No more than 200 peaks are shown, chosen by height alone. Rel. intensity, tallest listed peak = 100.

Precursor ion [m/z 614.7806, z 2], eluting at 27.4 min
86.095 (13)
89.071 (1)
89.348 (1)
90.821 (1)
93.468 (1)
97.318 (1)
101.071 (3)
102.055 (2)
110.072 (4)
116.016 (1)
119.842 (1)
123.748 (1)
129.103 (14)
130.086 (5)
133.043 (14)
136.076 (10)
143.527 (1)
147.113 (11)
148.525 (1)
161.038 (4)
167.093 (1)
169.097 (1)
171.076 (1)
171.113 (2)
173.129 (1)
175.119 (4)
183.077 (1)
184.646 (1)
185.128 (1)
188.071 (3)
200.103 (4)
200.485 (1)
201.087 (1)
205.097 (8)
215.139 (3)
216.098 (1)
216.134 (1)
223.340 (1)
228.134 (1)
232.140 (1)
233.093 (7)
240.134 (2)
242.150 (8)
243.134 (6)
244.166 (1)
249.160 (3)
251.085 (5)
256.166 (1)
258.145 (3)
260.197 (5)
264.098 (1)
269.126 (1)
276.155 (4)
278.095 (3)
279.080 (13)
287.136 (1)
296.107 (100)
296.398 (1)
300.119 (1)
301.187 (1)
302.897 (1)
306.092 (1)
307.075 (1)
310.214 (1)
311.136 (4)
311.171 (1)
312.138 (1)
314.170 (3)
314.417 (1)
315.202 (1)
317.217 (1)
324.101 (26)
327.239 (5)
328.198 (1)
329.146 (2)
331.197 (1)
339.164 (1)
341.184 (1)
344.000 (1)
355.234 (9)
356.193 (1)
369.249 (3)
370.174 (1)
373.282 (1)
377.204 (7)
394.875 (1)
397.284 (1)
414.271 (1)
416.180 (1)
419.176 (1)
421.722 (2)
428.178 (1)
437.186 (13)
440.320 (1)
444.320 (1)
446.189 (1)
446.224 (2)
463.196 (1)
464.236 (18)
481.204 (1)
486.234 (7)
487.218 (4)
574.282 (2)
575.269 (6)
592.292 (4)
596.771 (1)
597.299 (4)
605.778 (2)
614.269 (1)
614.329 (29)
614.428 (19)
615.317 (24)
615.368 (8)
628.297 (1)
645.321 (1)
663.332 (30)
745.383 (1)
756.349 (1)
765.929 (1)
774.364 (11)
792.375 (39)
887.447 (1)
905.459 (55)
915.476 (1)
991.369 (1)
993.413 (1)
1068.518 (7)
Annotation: 147.11 = y1, 276.16 = y2, 377.20 = y3, 464.24 = y4, 592.29 = y5, 663.33 = y6, 792.38 = y7, 905.46 = y8, 1068.52 = y9, 324.10 = b2, 437.19 = b3, 129.10 = y1-H2O, 130.09 = y1-NH3, 258.15 = y2-H2O, 446.22 = y4-H2O, 574.28 = y5-H2O, 575.27 = y5-NH3, 645.32 = y6-H2O, 774.36 = y7-H2O, 887.45 = y8-H2O, 306.09 = b2-H2O, 419.18 = b3-H2O, 133.04 = a1, 296.11 = a2, 605.78 = precursor-H2O++, 183.08 = int. EA-H2O, 200.10 = int. AQ, 201.09 = int. EA, 215.14 = int. LE-CO, 216.10 = int. QS, 243.13 = int. LE, 269.13 = int. AQS-H2O, 287.14 = int. AQS, 311.14 = int. EAQ-H2O, 314.17 = int. LEA, 329.15 = int. EAQ, 416.18 = int. EAQS, 446.19 = int. QSTE, 86.10 = imm L/I, 101.07 = imm Q, 102.06 = imm E, 136.08 = imm Y, 312.14 = int. EAQ-H2O iso1
Match: C[Carbamidomethyl]YLEAQSTEK, 99%
Modified residues: carbamidomethylation on C1
Error: +2.0 ppm
Bond coverage: 9 of 9
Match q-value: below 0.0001
Protein: Tetratricopeptide repeat protein (FUT82_07440, A0A0B7H114)
Location: 248-257

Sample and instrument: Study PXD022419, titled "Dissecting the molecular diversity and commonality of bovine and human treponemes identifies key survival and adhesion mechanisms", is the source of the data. Experimental condition: organism: Treponema phagedenis; material: cell pellet. For digestion, trypsin was used. MS instrument: Q Exactive.